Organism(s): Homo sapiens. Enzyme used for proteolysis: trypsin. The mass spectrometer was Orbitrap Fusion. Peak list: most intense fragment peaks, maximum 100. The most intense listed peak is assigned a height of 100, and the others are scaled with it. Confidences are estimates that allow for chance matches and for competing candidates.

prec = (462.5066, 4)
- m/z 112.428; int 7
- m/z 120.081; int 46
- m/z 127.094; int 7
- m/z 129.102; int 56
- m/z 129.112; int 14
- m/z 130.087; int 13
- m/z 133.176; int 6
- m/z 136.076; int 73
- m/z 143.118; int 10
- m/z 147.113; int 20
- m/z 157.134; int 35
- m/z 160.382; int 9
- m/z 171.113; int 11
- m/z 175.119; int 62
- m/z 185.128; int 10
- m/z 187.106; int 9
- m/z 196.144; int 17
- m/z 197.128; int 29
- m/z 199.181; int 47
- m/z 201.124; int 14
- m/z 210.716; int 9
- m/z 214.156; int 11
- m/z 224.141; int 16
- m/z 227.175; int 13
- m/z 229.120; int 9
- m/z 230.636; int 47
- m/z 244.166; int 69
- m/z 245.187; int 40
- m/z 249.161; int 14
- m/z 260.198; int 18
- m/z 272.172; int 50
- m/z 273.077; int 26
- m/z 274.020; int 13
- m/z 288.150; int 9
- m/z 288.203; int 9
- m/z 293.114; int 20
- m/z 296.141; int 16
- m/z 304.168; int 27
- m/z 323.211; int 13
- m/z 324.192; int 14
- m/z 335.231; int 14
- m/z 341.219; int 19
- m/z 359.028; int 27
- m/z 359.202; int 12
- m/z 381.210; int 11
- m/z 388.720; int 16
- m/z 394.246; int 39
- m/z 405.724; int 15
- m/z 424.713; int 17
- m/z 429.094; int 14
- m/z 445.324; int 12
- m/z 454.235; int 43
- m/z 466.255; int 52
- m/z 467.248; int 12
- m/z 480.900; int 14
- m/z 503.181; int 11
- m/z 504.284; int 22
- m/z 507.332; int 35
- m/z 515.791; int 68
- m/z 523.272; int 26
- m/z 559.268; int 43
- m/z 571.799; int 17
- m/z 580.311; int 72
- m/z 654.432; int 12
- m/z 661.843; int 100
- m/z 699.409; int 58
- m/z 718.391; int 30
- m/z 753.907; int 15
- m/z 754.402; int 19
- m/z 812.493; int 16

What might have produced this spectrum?
QLVAIYEVLKDDERR
Est. probability: 0.99

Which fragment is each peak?
136.076 imm Y; 175.119 y1+; 214.156 a2+; 224.141 b2-H2O+; 230.636 y3++; 288.150 y4++; 323.211 b3-H2O+; 324.192 b3-NH3+; 341.219 b3+; 394.246 b4-H2O+; 466.255 y7++; 507.332 b5-H2O+; 515.791 y8++; 571.799 y9-NH3++; 580.311 y9++; 661.843 y10++; 718.391 y11++; 753.907 y12++; 754.402 y12++ iso1

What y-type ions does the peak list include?
y1, y3, y4, y7, y8, y9, y10, y11 and y12.

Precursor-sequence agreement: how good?
A theoretical m/z of 462.5060 puts the error at +1.3 ppm.

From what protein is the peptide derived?
DnaJ homolog subfamily C member 1 (DNAJC1, Q96KC8), residues 108 to 122.

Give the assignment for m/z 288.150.
The ion at m/z 288.150 is y4++, corresponding to the last 4 residues (DERR), charge 2+.